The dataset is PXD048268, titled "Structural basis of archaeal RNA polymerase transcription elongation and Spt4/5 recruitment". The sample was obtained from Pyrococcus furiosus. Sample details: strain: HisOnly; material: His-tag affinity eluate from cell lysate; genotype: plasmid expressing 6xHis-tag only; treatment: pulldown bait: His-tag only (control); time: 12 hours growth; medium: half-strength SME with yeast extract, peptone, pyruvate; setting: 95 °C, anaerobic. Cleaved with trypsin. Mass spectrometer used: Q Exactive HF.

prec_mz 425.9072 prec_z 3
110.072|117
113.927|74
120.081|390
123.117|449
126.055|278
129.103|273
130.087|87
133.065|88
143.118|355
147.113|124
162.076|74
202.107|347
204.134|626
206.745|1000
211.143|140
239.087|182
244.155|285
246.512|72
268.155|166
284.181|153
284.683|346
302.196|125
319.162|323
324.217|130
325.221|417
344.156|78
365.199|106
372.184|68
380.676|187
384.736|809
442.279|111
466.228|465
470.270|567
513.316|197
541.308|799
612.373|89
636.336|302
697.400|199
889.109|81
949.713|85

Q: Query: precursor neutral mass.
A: The neutral mass is 1274.700 Da, from (m/z − 1.00728) × 3.

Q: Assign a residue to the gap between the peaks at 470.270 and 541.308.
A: Measured gap 71.038 versus residue mass 71.037: a match to alanine (A).

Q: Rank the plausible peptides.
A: ARIEAVGIFDGK 99%

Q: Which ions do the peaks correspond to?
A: b5 = 541.308; y2 = 204.134; b4 = 470.270; y4 = 466.228; imm(F) = 120.081; y3 = 319.162; y6 = 636.336; y1-H2O = 129.103; b7 = 697.400; a5 = 513.316; y1 = 147.113; a4 = 442.279; y1-NH3 = 130.087

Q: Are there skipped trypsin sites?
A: missed=1; after R2.

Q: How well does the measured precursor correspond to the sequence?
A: From the calculated m/z, 425.9067, an error of +1.2 ppm follows.

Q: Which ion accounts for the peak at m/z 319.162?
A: m/z 319.162 is assigned as y3, that is, the last 3 residues (DGK), charge 1+.